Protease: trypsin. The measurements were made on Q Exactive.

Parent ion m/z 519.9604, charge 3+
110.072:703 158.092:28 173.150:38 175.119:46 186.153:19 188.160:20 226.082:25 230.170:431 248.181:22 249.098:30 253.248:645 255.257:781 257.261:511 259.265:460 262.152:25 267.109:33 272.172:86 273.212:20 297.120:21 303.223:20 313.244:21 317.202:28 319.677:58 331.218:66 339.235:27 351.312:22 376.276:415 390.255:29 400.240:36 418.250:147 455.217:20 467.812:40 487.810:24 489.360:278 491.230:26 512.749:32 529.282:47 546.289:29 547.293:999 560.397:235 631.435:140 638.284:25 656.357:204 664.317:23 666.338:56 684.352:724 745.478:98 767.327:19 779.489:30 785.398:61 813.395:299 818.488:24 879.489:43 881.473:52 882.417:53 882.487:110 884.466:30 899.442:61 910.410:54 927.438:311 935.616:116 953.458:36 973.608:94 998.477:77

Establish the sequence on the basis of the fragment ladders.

The precursor sits at m/z 519.9604 with charge 3+, so the neutral mass is 1556.859 Da.

Stepping through the y ions from the C-terminus, beginning from water plus a proton (19.018):
y1 376.276: +357.258 = K(+229.16)
y2 489.360: +113.084 = L/I
y3 560.397: +71.037 = A
y4 631.435: +71.038 = A
y5 745.478: +114.043 = N
The gap from the last y ion to the whole peptide (MH+) is 812.39, which corresponds to an unresolved gap

b ladder (N-terminus first), start = proton (1.007):
b1 331.218: +330.211 = T with the terminal +229.16
b2 418.250: +87.032 = S
b3 547.293: +129.043 = E
b4 684.352: +137.059 = H
b5 813.395: +129.043 = E
b6 927.438: +114.043 = N
b7 998.477: +71.039 = A
Beyond the last b ion, up to the whole peptide (MH+, less water): 541.38 = an unresolved gap

The peptide assignment is (tmt)-TSEHENAALK(tmt), for which the calculated mass is 1556.856 Da. The ladders do not distinguish L from I.

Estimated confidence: 0.99
Annotated peaks: H immonium at 110.072, whole tag at 230.170, internal-EH-H2O at 249.098, internal-EH at 267.109, a1 at 303.223, b1 at 331.218, y1 at 376.276, a2 at 390.255, b2-H2O at 400.240, b2 at 418.250, b6-H2O^2 at 455.217, y2 at 489.360, b7-NH3^2 at 491.230, b3-H2O at 529.282, b3 at 547.293, y3 at 560.397, y4 at 631.435, a4 at 656.357, b4-H2O at 666.338, b4 at 684.352, y5 at 745.478, a5 at 785.398, b5 at 813.395, a6 at 899.442, b6-NH3 at 910.410, b6 at 927.438, b7 at 998.477